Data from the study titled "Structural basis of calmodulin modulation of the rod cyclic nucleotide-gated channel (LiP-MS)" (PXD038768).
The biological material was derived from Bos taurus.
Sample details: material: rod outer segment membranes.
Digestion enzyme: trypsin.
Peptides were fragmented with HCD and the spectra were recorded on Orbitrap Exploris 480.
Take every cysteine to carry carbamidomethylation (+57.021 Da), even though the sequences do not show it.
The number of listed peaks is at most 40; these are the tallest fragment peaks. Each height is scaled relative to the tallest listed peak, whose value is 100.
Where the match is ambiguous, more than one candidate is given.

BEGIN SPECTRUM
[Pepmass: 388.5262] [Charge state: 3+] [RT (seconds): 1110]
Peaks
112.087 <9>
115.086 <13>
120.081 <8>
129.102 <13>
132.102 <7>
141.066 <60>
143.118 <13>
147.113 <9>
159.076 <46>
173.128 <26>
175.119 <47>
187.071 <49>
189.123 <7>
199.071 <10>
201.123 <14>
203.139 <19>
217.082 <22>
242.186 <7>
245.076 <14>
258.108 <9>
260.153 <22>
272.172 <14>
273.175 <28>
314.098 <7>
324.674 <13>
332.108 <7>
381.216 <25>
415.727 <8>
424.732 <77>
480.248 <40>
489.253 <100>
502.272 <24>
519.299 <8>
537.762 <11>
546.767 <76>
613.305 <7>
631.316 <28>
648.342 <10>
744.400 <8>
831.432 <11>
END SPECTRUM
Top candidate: ADESLESTRR [very strong, 99%]
Modified residues: none; Chemical formula: C45H78N16O20; Theoretical neutral mass: 1162.5578 Da; Share of listed intensity explained: 77%; Protein: Synaptosomal-associated protein 25 (SNAP25, Q17QQ3); Location: 22-31; Organism: Bos taurus; Specificity: one end was not made by the enzyme; Order not shown by the fragments: S7-R9
What each peak is:
175.119 y1
519.299 y4
260.153 y4(2+)
648.342 y5
324.674 y5(2+)
381.216 y6(2+)
424.732 y7(2+)
489.253 y8(2+)
546.767 y9(2+)
187.071 b2
502.272 y4-NH3
631.316 y5-NH3
744.400 y6-NH3
831.432 y7-NH3
415.727 y7-H2O(2+)
480.248 y8-H2O(2+)
537.762 y9-H2O(2+)
159.076 a2
173.128 int SL-CO
199.071 int ES-H2O
201.123 int SL
217.082 int ES
245.076 int DE
314.098 int DES-H2O
332.108 int DES
112.087 immonium R-NH3